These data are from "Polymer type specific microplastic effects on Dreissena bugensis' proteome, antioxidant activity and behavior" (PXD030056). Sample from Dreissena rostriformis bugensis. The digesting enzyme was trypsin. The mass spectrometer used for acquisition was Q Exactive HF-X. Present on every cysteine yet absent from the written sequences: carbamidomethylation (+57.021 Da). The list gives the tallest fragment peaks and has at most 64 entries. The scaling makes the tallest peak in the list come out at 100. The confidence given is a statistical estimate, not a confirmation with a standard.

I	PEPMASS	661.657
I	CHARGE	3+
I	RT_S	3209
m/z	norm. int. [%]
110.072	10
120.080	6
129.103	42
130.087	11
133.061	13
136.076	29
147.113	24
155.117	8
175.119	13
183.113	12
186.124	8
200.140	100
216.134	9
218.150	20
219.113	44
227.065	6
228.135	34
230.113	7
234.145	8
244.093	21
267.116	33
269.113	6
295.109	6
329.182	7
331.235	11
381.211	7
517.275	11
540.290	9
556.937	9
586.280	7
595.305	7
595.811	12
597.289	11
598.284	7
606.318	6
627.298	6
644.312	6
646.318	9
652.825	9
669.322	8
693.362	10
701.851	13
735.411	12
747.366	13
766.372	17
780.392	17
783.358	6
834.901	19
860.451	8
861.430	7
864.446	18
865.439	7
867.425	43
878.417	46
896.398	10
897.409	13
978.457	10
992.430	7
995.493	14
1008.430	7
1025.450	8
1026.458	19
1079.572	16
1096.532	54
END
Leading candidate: NLSHEVRDGDLTEAEAAR
Certainty: 99%
Could also be: none
Theoretical neutral mass: 1981.9453 Da
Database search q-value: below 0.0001
Source protein: Calx-beta domain-containing protein (DPMN_024683, A0A9D4RB55)
Residues: 265-282
Stretches of unproven order: N1-L2, V6-D10, A14-A17
Labelled peaks:
- y1, 175.119
- y5, 517.275
- y6, 646.318
- y7, 747.366
- y8, 860.451
- y13²⁺, 701.851
- y14²⁺, 766.372
- y15²⁺, 834.901
- y15³⁺, 556.937
- y16²⁺, 878.417
- b2, 228.135
- b12²⁺, 669.322
- a2, 200.140
- imm. H, 110.072